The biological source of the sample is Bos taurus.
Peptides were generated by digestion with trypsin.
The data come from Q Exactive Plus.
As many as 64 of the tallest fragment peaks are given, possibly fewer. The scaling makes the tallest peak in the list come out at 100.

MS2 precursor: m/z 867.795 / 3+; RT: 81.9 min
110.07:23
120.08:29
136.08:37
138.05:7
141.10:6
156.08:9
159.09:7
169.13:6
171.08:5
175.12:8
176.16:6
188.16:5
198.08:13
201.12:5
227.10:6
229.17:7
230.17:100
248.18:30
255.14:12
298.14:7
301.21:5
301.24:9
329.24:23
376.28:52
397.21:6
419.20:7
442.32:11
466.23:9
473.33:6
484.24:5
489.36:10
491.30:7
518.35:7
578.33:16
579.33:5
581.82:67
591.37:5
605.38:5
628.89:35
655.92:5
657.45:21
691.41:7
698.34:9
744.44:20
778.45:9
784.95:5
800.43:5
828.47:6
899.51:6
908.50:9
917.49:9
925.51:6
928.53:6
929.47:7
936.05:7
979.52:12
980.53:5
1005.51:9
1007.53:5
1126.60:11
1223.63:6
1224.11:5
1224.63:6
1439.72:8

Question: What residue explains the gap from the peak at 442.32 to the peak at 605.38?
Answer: They sit 163.06 apart, and that matches tyrosine (Y) (residue mass 163.06).

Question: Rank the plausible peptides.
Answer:
#1 (+229.16)-VLYSSEAFPTN(+0.98)FRDPEAAK(+229.16), probability 0.90
#2 (+229.16)-VLYSSEAFPTNFRDPEAAK(+229.16) isolated at M+1, probability 0.10

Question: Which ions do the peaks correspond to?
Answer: 230.17 [tag ion] | 581.82 [y8^2] | 376.28 [y1] | 136.08 [Imm-Y] | 120.08 [Imm-F] | 329.24 [b1] | 744.44 [y5] | 979.52 [b7] | 1126.60 [b8] | 442.32 [b2] | 908.50 [b6] | 301.24 [a1] | 1439.72 [b11] | 419.20 [internal N(+0.98)FR] | 929.47 [b14^2] | 518.35 [y3] | 298.14 [internal PEA] | 1223.63 [b9] | 1224.63 [b9+i] | 605.38 [b3]

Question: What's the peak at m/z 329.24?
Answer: Peak at m/z 329.24, assigned b1: the first residue (V), charge 1+.